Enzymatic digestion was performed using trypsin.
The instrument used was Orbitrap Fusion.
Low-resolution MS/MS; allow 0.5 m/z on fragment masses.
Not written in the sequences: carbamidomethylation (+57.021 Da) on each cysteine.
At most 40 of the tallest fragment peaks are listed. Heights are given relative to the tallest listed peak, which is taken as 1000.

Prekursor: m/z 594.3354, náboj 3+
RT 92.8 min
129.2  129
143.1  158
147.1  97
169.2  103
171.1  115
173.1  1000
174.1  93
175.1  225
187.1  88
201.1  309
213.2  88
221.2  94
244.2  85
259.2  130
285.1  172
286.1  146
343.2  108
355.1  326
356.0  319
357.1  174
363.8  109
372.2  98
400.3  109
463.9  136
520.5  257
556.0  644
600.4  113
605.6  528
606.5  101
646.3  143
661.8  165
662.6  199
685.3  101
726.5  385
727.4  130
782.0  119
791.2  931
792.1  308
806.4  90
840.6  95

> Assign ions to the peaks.
173.1 is a2, 175.1 is y1, 201.1 is b2, 343.2 is y3, 363.8 is y7(2+), 463.9 is y9(2+) or b9(2+), 520.5 is y10(2+), 556.0 is y11(2+), 605.6 is y12(2+), 661.8 is y13(2+), 726.5 is y7 or y14(2+), 791.2 is y15(2+), 840.6 is y16(2+)

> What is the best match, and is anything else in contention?
1. TVEELVAIAEGIGRPAR (confidence 99%)

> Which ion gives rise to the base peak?
The peak at m/z 173.1 comes from a2, that is, the first 2 residues (TV), charge 1+, minus CO.

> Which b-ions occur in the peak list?
b2.

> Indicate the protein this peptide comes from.
FO synthase (MSMEG_5126, A0R2I4), residues 847 to 863; it is shared, with other genes numbering 1.

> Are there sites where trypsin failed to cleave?
No missed cleavages.